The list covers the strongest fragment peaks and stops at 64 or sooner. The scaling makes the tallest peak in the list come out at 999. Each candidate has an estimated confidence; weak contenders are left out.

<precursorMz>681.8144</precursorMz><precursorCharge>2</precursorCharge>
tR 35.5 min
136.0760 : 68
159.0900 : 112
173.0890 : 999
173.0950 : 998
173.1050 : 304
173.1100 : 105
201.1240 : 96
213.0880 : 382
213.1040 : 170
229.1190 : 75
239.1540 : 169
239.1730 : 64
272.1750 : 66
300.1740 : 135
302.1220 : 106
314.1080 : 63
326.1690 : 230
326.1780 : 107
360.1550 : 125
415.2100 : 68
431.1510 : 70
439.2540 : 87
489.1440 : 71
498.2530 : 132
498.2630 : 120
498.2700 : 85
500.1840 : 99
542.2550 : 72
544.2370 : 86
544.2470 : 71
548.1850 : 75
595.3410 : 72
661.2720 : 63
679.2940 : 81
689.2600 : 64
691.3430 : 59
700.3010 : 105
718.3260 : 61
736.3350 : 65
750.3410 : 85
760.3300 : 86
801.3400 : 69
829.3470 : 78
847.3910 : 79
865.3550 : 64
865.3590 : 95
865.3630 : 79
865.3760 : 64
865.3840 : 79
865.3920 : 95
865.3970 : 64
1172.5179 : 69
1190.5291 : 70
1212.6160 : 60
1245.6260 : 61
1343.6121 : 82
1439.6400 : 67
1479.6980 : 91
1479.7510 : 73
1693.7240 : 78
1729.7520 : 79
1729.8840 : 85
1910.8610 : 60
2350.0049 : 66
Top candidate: LWDESSFPDIPG
How sure: 99%
Theoretical neutral mass: 1361.6139 Da
Precursor mass error: +0.2 ppm
Bonds covered: 6 of 11
Taxon: Homo sapiens
Neutral mass: 1361.614 Da
Order not fixed by the main ion series: L1-W2, P8-I10, P11-G12
Peaks accounted for: 173.0950 [y(2)]; 326.1690 [int(PDI)]; 300.1740 [b(2)]; 498.2530 [y(5)]; 360.1550 [int(FPD)]; 159.0900 [Imm-W]; 700.3010 [b(6)-H2O]; 544.2370 [b(4)]; 847.3910 [b(7)-H2O]; 1190.5291 [b(10)]; 1172.5179 [b(10)-H2O]; 415.2100 [b(3)]; 272.1750 [a(2)]; 865.3760 [b(7)]; 718.3260 [b(6)]

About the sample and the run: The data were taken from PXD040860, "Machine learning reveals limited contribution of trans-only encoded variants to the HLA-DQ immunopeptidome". Organism(s): Homo sapiens. Experimental condition: run type: fraction series; strain: IHW09004; material: HLA-homozygous B lymphoblastoid cells; medium: RPMI with 15% fetal bovine serum and sodium pyruvate; extract: HLA-DQ-bound peptides (SPVL3 antibody affinity eluate); fraction: RP-HPLC fraction 24. Digestion protocol: none (no protease). Mass spectrometer: TripleTOF 5600.